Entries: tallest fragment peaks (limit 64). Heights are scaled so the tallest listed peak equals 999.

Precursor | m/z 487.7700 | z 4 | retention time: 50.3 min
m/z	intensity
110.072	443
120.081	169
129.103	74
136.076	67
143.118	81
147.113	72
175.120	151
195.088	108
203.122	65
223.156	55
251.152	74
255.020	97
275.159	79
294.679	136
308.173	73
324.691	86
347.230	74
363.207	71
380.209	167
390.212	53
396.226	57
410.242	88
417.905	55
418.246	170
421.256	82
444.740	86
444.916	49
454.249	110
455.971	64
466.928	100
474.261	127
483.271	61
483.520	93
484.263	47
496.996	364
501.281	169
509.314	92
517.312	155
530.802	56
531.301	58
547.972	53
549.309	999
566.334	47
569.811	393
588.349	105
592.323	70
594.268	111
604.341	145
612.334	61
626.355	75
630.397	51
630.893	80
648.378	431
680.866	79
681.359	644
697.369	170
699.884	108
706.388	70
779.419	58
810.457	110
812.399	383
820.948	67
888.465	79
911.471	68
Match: HGILQ[+0.9840]FLHIYHAVKDR
Confidence: secure
Modified residues: deamidation on Q5; Mass error: +1.5 ppm; Intensity explained: 48%; Bonds covered: 14 of 15; Order not shown by the fragments: K14-D15
Fragment ions: 175.12 y1; 418.25 y3; 517.31 y4; 588.35 y5; 294.68 y5++; 363.21 y6++; 888.47 y7; 444.74 y7++; 501.28 y8++; 569.81 y9++; 380.21 y9+++; 626.36 y10++; 417.91 y10+++; 699.88 y11++; 466.93 y11+++; 820.95 y13++; 604.34 y15+++; 195.09 b2; 308.17 b3; 421.26 b4; 697.37 b6; 810.46 b7; 474.26 b8++; 530.80 b9++; 612.33 b10++; 680.87 b11++; 454.25 b11+++; 483.27 parent-H2O++++; 483.52 parent-NH3++++; 223.16 LH-CO internal; 251.15 LH internal; 110.07 Imm-H; 120.08 Imm-F; 136.08 Imm-Y; 531.30 b9++ isotope

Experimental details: The specimen is from Homo sapiens. Proteins were proteolysed with trypsin. Fragmentation = HCD.